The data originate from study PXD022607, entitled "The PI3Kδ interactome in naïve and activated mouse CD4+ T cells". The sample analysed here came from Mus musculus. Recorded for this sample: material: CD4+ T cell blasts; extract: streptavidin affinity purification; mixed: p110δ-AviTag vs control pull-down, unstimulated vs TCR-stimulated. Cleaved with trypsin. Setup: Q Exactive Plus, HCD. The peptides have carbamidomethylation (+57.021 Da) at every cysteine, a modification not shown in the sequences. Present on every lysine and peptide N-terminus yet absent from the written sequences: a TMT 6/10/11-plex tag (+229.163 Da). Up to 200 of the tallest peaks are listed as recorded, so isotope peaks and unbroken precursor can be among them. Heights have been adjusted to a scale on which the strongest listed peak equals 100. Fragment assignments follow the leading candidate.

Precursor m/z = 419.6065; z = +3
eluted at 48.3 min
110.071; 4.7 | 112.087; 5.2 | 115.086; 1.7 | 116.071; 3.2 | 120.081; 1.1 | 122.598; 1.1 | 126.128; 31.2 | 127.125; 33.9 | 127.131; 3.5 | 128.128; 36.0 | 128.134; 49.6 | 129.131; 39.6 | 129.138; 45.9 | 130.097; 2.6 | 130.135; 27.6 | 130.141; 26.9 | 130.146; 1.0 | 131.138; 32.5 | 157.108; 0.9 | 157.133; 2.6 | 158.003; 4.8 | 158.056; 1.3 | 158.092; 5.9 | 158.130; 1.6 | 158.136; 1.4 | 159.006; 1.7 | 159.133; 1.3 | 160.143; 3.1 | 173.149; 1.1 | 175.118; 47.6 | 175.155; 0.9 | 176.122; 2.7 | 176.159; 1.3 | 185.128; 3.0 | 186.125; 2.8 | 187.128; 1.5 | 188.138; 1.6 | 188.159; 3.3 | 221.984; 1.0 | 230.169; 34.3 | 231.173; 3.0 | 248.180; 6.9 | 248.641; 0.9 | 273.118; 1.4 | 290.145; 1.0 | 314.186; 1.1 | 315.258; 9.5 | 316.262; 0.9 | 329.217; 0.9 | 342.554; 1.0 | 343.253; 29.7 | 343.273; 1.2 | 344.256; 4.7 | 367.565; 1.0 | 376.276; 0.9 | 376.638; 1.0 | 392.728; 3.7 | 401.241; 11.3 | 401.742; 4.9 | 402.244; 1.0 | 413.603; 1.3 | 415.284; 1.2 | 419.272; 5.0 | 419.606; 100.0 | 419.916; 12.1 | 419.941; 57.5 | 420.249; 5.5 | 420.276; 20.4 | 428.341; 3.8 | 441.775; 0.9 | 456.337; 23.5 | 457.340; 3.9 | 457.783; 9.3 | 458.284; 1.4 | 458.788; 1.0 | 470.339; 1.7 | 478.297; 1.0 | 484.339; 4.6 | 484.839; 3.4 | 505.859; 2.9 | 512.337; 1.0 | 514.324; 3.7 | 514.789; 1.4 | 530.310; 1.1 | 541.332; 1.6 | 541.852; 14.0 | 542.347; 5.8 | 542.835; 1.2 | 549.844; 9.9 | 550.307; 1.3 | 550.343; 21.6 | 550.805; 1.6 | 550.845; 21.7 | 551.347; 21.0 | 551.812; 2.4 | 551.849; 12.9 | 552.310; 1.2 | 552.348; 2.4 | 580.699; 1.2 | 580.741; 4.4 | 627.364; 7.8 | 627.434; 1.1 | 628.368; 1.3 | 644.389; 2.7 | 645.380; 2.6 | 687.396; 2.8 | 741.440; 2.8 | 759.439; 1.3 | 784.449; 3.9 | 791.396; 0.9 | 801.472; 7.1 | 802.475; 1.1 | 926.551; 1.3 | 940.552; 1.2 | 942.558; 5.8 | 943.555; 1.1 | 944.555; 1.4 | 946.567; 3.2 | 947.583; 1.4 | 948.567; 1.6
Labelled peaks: 175.118 -> y1+ | 290.145 -> y2+ | 801.472 -> y5+ | 401.241 -> y5++ | 457.783 -> y6++ | 343.253 -> b1+ | 456.337 -> b2+ | 484.339 -> b5++ | 541.852 -> b6++ | 157.108 -> y1-H2O+ | 158.092 -> y1-NH3+ | 273.118 -> y2-NH3+ | 687.396 -> y4-NH3+ | 784.449 -> y5-NH3+ | 392.728 -> y5-NH3++ | 315.258 -> a1+ | 428.341 -> a2+ | 413.603 -> prec-H2O+++ | 419.606 -> prec+++ | 415.284 -> internal GK | 512.337 -> internal PGK | 530.310 -> internal GKD | 627.364 -> internal PGKD | 112.087 -> Imm-R-NH3 | 230.169 -> tag ion | 126.128 -> reporter ion | 127.125 -> reporter ion | 127.131 -> reporter ion | 128.128 -> reporter ion | 128.134 -> reporter ion | 129.131 -> reporter ion | 129.138 -> reporter ion | 130.135 -> reporter ion | 130.141 -> reporter ion | 130.146 -> reporter ion | 131.138 -> reporter ion | 176.122 -> y1+ iso1 | 231.173 -> tag ion iso1 | 316.262 -> a1+ iso1 | 344.256 -> b1+ iso1 | 401.742 -> y5++ iso1 | 402.244 -> y5++ iso2 | 419.941 -> prec+++ iso1 | 420.276 -> prec+++ iso2 | 457.340 -> b2+ iso1 | 458.284 -> y6++ iso1 | 458.788 -> y6++ iso2 | 484.839 -> b5++ iso1 | 628.368 -> internal PGKD iso1 | 802.475 -> y5+ iso1
Top hit: LLPGKDR
Estimated probability: 75%
Runners-up: none